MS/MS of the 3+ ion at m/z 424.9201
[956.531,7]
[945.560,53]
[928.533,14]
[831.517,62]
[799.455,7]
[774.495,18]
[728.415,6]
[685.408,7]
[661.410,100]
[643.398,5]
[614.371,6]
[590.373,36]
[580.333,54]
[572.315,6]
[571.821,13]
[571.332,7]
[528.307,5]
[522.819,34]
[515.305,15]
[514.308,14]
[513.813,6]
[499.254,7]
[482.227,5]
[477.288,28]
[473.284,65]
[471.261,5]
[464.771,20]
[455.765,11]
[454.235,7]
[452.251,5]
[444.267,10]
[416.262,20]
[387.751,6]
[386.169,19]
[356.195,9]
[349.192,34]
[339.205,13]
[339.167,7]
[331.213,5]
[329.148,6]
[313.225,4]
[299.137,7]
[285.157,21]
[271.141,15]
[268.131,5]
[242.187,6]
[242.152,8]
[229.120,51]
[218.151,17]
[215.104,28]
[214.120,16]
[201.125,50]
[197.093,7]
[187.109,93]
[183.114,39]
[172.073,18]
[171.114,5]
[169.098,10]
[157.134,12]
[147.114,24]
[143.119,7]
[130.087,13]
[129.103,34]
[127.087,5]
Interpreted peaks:
- 129.10: y1-H2O
- 130.09: y1-NH3
- 143.12: GL-CO internal
- 147.11: y1
- 171.11: GL internal
- 172.07: NG internal
- 187.11: DV-CO internal
- 201.13: a2
- 214.12: VN internal
- 215.10: DV internal
- 218.15: y2
- 229.12: b2
- 242.15: GLA internal
- 242.19: LK internal
- 271.14: VNG internal
- 285.16: NGL internal
- 313.23: ALK internal
- 329.15: DVN internal
- 331.21: y6^2
- 349.19: y3
- 356.20: NGLA internal
- 386.17: DVNG internal
- 387.75: y7^2
- 416.26: y8^2
- 444.27: ALKM internal
- 464.77: y9-NH3^2
- 471.26: a5
- 473.28: y9^2
- 477.29: y4
- 482.23: b5-NH3
- 499.25: b5
- 514.31: y10-NH3^2
- 522.82: y10^2
- 528.31: b10^2
- 571.33: y11-H2O^2
- 571.82: y11-NH3^2
- 580.33: y11^2
- 590.37: y5
- 661.41: y6
- 774.50: y7
- 831.52: y8
- 928.53: y9-NH3
- 945.56: y9
Plausible peptides:
  LDVNGLALKMAK (prob. 99%)
Mods: none | Molecular formula: C56H101N15O16S | Monoisotopic mass: 1271.7271 Da | Precursor mass error: +8.9 ppm | Source protein: Probable methyltransferase-like protein 25 (METTL25, Q8N6Q8) | Species: Homo sapiens | Stretches of unproven order: none

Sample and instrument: The sample was sourced from Homo sapiens. Digestion enzyme: trypsin. Fragmentation technique: HCD.